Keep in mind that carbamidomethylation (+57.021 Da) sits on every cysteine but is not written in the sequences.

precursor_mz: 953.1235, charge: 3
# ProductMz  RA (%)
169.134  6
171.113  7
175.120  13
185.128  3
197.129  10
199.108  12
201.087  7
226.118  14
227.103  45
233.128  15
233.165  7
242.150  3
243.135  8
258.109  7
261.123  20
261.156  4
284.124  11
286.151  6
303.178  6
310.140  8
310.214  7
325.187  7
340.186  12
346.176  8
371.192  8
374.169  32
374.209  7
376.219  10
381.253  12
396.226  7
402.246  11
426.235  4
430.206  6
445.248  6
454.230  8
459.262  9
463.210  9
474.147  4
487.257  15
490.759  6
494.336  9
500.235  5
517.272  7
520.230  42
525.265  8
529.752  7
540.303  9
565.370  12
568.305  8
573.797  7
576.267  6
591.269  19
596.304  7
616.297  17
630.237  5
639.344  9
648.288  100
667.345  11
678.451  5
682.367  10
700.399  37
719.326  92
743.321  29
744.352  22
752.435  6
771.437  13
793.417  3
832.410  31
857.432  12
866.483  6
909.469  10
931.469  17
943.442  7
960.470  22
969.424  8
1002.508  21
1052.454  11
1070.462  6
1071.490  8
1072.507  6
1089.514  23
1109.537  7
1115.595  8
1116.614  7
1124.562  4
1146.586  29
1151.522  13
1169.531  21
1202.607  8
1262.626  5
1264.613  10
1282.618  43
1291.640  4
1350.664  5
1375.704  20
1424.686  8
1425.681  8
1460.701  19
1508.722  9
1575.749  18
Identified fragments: [(175.12, "y1"), (303.18, "y2"), (463.21, "y3"), (520.23, "y4"), (591.27, "y5"), (648.29, "y6"), (719.33, "y7"), (832.41, "y8"), (960.47, "y9"), (1089.51, "y10"), (1202.61, "y11"), (1575.75, "y14"), (171.11, "b2"), (500.24, "b5"), (743.32, "b7"), (969.42, "b9"), (1070.46, "b10"), (1169.53, "b11"), (1282.62, "b12"), (1508.72, "b14"), (286.15, "y2-NH3"), (943.44, "y9-NH3"), (1071.49, "y10-H2O"), (1460.70, "y13-H2O"), (1052.45, "b10-H2O"), (1151.52, "b11-H2O"), (1264.61, "b12-H2O"), (199.11, "internal-PE-CO"), (227.10, "internal-PE"), (242.15, "internal-QI"), (243.14, "internal-LE"), (258.11, "internal-EQ"), (310.21, "internal-VLP"), (340.19, "internal-LPE"), (371.19, "internal-LEQ"), (374.17, "internal-PEF"), (474.15, "internal-DDQD"), (487.26, "internal-LPEF"), (540.30, "internal-PETVL"), (616.30, "internal-PEFLE"), (744.35, "internal-PEFLEQ")]
Best candidate: IGVDDQDPETVLPEFLEQIAGAGCQR [0.99]
Monoisotopic mass: 2856.3600 Da | Precursor mass error: -4.0 ppm | Bonds covered: 19 of 25 | Measured neutral mass: 2856.349 Da
Probable second peptide in the scan: LAPVLALPGATLQAIYDPQQYIDLNR [z=3] - b2 185.13, b4 381.25, y3 402.25, b5 494.34, y4 517.27, b6 565.37, b7 678.45, y6 793.42, y9 1146.59, y11 1424.69

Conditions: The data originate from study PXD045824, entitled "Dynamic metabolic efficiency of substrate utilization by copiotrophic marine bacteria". Species in the dataset: Alteromonas macleodii and Ruegeria pomeroyi DSS-3. Conditions of this sample: strain: DSS-3; material: cells; medium: acetate. Digestion of the proteins employed trypsin. MS used: Orbitrap Fusion.